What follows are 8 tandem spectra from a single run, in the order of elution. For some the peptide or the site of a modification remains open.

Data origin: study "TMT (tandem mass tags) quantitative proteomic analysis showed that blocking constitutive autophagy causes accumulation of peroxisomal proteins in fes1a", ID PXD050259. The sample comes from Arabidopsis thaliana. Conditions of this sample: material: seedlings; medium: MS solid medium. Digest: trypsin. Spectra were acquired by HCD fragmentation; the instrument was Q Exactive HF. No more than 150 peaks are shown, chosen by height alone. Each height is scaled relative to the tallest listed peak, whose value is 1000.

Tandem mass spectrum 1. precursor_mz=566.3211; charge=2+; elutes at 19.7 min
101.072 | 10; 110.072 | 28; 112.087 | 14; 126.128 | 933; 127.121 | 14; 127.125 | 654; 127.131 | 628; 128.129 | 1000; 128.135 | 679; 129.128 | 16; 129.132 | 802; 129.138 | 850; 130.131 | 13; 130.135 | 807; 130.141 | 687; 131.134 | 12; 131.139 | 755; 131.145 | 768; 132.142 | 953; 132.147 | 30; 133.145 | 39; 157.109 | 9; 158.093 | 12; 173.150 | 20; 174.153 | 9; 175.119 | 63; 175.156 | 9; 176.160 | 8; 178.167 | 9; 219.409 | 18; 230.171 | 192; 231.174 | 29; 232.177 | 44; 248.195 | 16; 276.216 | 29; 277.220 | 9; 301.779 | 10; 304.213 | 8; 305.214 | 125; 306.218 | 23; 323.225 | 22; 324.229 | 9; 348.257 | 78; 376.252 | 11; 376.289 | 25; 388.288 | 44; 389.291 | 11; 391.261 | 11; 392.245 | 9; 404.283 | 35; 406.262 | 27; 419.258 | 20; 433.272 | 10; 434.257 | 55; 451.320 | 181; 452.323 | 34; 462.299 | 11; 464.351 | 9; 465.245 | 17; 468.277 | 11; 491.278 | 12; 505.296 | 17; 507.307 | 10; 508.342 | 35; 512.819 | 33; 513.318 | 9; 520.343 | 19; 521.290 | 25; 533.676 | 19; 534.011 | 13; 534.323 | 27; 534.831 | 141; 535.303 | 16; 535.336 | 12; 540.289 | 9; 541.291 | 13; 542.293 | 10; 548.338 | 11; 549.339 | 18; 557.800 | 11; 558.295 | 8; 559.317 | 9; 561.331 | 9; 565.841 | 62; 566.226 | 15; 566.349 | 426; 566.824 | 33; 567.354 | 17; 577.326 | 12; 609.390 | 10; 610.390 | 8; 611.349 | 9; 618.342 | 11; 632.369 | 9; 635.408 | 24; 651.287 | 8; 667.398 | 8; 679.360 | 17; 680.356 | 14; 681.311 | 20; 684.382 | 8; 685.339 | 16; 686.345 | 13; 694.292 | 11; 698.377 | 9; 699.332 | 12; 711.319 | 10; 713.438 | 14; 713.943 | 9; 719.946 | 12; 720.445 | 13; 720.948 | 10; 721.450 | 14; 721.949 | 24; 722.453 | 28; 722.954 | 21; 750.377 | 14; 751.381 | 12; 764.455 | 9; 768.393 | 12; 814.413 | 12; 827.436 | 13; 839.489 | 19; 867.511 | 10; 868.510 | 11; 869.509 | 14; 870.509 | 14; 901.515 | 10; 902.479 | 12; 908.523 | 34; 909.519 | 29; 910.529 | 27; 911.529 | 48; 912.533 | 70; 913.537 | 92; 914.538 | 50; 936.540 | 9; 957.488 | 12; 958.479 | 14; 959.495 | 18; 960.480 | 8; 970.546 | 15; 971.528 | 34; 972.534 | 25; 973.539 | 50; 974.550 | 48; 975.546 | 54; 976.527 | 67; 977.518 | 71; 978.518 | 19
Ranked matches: no reliable match

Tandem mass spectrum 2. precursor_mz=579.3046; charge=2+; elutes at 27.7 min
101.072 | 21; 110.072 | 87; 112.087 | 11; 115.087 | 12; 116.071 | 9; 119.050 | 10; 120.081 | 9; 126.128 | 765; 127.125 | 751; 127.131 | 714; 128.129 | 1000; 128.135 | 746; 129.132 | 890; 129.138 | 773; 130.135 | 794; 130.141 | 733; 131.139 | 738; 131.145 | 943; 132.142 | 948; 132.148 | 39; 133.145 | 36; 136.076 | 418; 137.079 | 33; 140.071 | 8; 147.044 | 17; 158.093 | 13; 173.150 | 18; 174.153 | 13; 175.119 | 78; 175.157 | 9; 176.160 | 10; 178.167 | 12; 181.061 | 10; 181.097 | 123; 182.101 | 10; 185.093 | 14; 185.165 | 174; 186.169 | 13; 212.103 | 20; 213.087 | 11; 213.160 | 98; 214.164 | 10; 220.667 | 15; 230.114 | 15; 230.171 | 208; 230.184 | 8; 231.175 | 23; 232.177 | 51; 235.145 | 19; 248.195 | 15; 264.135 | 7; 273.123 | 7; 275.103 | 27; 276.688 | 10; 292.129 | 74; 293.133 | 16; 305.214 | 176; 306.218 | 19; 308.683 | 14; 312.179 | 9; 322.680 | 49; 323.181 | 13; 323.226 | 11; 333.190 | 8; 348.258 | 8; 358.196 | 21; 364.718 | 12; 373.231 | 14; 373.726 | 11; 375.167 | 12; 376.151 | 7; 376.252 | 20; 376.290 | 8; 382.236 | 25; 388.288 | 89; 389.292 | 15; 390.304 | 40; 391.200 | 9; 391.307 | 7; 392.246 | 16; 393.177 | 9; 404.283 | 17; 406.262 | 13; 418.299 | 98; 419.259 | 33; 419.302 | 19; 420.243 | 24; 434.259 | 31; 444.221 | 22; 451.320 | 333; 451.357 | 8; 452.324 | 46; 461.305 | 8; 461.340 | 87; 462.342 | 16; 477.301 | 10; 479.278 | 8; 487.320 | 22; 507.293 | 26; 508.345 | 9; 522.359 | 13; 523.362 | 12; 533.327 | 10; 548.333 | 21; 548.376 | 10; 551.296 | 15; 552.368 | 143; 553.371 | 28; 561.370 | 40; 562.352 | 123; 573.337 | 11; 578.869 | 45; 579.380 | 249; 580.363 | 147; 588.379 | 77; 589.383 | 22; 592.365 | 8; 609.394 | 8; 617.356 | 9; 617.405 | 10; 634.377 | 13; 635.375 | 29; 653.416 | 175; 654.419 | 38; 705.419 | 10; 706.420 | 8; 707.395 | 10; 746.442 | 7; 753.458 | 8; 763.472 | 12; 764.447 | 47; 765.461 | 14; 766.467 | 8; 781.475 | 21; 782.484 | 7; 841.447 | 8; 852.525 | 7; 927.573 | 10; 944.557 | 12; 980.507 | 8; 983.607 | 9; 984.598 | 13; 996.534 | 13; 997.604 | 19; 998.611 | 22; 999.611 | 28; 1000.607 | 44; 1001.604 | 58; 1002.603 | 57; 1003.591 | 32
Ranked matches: unassigned

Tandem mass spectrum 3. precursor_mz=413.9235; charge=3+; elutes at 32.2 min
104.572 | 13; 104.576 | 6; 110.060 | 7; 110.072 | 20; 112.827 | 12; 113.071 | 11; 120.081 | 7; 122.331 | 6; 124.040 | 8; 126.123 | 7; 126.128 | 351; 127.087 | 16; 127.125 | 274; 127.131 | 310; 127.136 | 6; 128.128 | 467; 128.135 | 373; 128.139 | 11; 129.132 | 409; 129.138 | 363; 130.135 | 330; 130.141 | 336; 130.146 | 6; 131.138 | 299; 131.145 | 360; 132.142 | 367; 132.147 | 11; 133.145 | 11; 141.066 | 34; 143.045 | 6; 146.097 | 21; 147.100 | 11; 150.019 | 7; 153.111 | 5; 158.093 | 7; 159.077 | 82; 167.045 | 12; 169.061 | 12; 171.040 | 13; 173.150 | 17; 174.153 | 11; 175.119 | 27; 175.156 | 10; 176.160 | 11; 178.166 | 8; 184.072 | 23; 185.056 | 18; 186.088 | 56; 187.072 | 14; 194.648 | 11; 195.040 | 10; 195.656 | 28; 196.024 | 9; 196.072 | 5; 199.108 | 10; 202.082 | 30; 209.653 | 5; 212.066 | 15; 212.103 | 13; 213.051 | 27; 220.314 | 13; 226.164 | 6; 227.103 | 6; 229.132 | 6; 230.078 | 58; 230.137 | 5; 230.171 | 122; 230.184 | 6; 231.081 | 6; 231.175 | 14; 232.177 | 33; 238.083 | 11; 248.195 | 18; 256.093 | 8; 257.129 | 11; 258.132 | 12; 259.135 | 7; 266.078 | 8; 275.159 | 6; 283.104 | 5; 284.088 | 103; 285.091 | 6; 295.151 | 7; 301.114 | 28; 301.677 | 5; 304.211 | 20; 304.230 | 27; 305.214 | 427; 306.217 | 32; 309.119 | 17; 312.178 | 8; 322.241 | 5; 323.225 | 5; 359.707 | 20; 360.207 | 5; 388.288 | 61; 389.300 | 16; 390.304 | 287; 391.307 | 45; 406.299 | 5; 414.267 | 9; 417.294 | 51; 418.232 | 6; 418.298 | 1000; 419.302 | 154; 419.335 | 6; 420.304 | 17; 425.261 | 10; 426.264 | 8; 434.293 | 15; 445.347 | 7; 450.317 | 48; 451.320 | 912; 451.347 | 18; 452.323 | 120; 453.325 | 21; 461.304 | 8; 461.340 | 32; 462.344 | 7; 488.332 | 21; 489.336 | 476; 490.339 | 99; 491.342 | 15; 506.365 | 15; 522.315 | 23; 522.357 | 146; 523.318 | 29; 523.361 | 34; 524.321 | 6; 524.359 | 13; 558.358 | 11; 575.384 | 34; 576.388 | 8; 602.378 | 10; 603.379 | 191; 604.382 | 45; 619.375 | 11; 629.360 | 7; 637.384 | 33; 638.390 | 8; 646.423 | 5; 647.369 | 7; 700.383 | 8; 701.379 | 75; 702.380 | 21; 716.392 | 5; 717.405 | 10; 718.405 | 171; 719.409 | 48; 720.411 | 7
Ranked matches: unidentified

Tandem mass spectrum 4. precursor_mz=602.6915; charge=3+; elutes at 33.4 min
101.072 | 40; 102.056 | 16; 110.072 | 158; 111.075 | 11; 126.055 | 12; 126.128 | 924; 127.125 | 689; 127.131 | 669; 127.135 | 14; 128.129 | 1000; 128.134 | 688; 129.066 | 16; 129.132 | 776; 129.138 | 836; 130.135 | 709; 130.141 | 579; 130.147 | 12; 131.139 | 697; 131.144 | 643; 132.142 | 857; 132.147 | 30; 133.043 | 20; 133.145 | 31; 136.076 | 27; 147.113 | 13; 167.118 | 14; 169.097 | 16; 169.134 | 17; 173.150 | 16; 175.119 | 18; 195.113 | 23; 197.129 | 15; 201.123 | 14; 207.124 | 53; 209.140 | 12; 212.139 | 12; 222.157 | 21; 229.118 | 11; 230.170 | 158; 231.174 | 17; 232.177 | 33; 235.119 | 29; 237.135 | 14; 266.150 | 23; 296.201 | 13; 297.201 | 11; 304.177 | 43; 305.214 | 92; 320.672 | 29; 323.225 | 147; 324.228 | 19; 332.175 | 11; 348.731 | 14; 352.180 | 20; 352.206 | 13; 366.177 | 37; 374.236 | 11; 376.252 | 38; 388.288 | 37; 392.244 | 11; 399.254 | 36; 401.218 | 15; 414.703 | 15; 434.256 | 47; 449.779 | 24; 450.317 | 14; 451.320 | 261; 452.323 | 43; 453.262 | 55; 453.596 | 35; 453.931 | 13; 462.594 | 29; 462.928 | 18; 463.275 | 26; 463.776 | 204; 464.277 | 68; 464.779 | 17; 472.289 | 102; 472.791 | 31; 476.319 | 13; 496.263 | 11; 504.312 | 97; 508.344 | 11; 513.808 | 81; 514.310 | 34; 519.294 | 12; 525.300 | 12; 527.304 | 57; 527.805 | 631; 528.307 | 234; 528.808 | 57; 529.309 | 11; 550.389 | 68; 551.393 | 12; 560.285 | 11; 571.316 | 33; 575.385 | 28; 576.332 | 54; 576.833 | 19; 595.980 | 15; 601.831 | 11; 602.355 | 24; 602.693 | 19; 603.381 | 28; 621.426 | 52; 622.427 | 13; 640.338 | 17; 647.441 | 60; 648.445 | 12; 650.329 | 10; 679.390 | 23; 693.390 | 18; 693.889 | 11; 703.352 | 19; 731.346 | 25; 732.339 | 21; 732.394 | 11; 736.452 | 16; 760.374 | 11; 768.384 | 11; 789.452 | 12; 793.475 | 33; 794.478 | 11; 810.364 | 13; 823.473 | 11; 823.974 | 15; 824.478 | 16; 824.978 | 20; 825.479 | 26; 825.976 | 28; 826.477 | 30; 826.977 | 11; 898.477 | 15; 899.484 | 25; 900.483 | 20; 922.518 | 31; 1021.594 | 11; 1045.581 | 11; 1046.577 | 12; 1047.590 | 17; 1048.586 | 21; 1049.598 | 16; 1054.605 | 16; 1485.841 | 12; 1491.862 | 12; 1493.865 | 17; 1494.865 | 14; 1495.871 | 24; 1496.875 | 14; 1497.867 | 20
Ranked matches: unidentified

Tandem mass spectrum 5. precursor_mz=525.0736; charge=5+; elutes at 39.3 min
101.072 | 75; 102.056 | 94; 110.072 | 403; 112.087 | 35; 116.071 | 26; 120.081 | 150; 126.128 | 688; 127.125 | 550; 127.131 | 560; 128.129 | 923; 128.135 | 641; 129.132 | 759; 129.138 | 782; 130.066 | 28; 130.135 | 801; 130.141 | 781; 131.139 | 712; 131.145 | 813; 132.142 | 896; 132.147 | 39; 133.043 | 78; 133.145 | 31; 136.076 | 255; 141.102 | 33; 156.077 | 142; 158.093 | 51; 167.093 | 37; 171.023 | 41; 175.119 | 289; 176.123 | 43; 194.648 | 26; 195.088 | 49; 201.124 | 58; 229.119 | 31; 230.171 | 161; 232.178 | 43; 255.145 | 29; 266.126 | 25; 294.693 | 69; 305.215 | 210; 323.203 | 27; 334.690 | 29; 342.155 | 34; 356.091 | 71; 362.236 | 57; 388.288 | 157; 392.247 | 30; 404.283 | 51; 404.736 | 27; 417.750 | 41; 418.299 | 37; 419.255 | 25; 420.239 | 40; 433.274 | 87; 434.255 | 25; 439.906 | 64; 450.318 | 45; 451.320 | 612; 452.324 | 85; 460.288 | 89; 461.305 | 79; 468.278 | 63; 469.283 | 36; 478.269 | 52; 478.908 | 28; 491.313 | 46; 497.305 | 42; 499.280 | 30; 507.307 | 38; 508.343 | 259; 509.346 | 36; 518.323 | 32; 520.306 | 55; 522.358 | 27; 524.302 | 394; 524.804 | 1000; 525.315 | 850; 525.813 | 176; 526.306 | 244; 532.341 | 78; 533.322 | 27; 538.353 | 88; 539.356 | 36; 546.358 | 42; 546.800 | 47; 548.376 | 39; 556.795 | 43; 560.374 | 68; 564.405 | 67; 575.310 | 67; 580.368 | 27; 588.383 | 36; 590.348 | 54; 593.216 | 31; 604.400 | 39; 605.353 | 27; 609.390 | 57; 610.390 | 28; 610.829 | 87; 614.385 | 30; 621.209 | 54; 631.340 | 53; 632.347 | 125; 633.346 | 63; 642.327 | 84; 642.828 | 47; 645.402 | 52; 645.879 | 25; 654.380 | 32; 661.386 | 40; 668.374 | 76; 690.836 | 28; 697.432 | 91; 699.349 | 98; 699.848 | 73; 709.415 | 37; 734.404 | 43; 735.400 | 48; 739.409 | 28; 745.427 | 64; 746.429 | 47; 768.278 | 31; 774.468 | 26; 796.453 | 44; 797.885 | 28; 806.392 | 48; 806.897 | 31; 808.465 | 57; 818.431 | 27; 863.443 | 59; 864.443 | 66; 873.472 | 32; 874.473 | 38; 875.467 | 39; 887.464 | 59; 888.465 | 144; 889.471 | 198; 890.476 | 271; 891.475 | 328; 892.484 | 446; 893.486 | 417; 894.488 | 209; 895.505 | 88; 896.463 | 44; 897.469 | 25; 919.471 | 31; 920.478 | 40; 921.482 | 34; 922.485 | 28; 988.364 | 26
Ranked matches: no peptide assigned

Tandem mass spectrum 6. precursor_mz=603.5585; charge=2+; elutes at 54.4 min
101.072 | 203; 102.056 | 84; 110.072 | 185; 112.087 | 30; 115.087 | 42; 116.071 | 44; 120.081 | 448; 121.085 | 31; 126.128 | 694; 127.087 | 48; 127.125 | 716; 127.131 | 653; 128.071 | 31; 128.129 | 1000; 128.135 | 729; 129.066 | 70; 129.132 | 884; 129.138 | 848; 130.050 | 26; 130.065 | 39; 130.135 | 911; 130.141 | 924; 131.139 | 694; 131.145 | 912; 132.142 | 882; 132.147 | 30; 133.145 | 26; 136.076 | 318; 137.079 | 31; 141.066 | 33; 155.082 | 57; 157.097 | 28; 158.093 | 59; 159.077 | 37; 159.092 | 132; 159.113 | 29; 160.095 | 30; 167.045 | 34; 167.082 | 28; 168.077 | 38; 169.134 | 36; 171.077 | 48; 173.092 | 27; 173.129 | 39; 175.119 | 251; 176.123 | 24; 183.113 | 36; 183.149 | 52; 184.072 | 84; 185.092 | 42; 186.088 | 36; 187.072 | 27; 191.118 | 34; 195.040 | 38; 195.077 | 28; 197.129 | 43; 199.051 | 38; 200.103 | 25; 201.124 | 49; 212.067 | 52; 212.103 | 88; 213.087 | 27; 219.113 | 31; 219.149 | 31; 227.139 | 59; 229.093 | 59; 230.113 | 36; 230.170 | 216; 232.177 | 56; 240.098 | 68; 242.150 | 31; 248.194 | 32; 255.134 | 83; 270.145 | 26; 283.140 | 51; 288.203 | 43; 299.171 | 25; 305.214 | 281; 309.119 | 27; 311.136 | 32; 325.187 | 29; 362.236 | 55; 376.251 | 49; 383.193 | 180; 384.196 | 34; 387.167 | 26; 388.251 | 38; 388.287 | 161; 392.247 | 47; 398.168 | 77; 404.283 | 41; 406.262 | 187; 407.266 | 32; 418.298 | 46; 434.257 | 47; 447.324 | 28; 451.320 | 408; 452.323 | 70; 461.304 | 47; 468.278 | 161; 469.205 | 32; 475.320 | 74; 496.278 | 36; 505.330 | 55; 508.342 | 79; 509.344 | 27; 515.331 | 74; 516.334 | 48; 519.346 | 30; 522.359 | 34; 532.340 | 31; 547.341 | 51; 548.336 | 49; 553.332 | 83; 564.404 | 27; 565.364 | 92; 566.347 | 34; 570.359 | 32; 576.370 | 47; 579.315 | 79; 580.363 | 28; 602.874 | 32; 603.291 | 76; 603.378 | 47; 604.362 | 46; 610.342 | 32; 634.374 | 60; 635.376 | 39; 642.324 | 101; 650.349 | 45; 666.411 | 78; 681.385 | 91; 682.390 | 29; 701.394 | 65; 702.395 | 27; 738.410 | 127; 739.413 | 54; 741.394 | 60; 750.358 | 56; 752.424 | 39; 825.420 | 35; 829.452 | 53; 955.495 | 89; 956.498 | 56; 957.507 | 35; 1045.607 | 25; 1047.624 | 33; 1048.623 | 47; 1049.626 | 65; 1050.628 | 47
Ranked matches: unidentified

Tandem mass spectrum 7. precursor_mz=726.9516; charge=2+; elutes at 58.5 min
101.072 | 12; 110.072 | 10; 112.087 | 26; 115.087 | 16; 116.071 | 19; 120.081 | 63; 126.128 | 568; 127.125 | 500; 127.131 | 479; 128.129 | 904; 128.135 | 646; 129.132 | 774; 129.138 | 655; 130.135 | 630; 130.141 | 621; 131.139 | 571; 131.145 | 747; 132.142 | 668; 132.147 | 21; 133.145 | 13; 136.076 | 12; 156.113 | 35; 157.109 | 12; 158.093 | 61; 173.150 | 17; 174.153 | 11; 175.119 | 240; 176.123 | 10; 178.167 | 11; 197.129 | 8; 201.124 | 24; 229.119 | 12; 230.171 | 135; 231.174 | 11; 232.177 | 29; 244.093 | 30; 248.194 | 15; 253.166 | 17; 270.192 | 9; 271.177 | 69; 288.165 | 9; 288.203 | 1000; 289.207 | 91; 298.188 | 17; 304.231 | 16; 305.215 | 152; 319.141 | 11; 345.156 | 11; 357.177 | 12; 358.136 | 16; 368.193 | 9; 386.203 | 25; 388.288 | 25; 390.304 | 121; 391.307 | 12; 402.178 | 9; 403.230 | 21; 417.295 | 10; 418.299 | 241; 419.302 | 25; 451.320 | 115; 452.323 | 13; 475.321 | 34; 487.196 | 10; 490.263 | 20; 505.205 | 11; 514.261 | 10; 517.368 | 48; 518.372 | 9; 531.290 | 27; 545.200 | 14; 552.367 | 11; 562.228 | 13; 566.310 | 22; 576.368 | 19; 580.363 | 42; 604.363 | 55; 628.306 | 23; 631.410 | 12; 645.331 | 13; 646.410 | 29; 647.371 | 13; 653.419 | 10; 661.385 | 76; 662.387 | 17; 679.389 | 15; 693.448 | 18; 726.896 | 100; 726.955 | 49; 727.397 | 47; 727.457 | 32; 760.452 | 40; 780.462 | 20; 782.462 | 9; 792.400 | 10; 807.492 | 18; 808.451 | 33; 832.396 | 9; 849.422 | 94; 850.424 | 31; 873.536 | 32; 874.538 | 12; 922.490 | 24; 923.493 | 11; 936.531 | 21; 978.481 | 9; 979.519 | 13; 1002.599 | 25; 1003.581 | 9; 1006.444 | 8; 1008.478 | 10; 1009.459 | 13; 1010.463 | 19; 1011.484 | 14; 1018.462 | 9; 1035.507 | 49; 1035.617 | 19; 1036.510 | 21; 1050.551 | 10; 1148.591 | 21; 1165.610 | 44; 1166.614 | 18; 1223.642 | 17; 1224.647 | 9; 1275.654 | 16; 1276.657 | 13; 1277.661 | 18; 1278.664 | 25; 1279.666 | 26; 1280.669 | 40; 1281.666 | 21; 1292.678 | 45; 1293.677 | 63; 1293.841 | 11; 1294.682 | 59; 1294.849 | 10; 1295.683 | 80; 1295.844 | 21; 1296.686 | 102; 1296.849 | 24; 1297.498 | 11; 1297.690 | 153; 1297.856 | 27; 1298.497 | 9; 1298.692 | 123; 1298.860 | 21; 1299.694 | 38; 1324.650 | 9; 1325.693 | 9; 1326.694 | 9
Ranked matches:
  [+304.2071]-LVENLEK[+304.2071] (85%)
  something unlisted (15%)
Peak annotations:
* 126.13 = reporter ion
* 127.13 = reporter ion
* 127.13 = reporter ion
* 128.13 = reporter ion
* 128.14 = reporter ion
* 129.13 = reporter ion
* 129.14 = reporter ion
* 130.14 = reporter ion
* 130.14 = reporter ion
* 131.14 = reporter ion
* 131.15 = reporter ion
* 132.14 = reporter ion
* 132.15 = reporter ion
* 133.15 = reporter ion
* 305.22 = intact tag
* 390.30 = a_1+
* 391.31 = a_1+ iso1
* 418.30 = b_1+
* 419.30 = b_1+ iso1
* 451.32 = y_1+
* 452.32 = y_1+ iso1
* 517.37 = b_2+
* 518.37 = b_2+ iso1
* 580.36 = y_2+
* 646.41 = b_3+
* 693.45 = y_3+
* 726.96 = prec++
* 727.46 = prec++ iso1
* 760.45 = b_4+
* 807.49 = y_4+
* 873.54 = b_5+
* 874.54 = b_5+ iso1
* 936.53 = y_5+
Probably co-isolated: [+304.2071]-LGEGFNGADLR [z=2] - y_1+ 175.12, y_2+ 288.20, y_3+ 403.23, b_2+ 475.32, y_5+ 531.29, b_3+ 604.36, y_6+ 645.33, b_4+ 661.39, y_7+ 792.40, b_5+ 808.45, y_8+ 849.42, b_7+ 979.52, b_8+ 1050.55, b_10+ 1278.66

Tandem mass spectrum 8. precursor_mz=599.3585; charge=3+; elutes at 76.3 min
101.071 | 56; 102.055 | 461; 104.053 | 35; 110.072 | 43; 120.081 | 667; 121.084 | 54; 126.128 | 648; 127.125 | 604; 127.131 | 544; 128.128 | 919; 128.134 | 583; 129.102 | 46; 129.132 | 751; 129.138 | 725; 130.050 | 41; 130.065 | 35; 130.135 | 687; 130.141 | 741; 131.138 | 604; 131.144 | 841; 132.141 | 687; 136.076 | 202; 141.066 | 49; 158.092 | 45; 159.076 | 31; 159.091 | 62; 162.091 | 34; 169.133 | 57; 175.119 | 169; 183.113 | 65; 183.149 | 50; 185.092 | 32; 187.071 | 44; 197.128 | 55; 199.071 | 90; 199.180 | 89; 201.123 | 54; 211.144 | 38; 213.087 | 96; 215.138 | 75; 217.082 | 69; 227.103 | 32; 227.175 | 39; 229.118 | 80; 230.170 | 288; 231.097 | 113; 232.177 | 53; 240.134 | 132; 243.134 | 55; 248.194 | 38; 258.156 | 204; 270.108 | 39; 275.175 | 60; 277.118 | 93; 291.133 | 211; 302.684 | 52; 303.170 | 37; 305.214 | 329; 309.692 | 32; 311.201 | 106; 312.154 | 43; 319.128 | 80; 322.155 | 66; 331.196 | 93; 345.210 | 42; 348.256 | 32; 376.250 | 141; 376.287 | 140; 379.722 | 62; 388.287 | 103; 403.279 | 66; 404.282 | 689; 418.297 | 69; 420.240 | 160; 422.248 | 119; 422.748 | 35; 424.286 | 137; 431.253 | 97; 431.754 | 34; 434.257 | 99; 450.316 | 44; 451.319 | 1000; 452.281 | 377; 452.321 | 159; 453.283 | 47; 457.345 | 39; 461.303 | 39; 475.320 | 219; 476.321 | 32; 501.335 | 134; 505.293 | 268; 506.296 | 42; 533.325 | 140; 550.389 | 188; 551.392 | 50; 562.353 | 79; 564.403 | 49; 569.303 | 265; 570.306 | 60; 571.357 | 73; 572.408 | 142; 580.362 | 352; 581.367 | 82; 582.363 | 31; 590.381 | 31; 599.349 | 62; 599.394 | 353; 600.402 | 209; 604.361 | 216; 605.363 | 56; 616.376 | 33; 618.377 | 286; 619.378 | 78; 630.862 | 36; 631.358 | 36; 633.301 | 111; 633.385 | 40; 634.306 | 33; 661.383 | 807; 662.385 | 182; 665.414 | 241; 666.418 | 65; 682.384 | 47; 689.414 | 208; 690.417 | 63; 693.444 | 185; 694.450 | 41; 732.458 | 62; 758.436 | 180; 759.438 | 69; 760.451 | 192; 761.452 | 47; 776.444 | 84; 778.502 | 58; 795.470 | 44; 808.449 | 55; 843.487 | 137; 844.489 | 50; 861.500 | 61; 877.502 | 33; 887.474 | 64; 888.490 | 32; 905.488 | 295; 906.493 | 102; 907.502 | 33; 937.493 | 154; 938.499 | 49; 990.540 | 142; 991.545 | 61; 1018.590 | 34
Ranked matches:
  [+304.2071]-AVEGVTELLEK[+304.2071] (99%)
Peak annotations:
* 102.06 = immonium E
* 126.13 = reporter ion
* 127.13 = reporter ion
* 127.13 = reporter ion
* 128.13 = reporter ion
* 128.13 = reporter ion
* 129.13 = reporter ion
* 129.14 = reporter ion
* 130.14 = reporter ion
* 130.14 = reporter ion
* 131.14 = reporter ion
* 131.14 = reporter ion
* 132.14 = reporter ion
* 305.21 = intact tag
* 348.26 = a_1+
* 376.25 = b_1+
* 451.32 = y_1+
* 452.32 = y_1+ iso1
* 475.32 = b_2+
* 476.32 = b_2+ iso1
* 562.35 = y_2-H2O+
* 580.36 = y_2+
* 581.37 = y_2+ iso1
* 604.36 = b_3+
* 605.36 = b_3+ iso1
* 633.39 = a_4+
* 661.38 = b_4+
* 662.39 = b_4+ iso1
* 693.44 = y_3+
* 694.45 = y_3+ iso1
* 732.46 = a_5+
* 760.45 = b_5+
* 761.45 = b_5+ iso1
* 843.49 = b_6-H2O+
* 844.49 = b_6-H2O+ iso1
* 861.50 = b_6+
* 990.54 = b_7+
* 991.55 = b_7+ iso1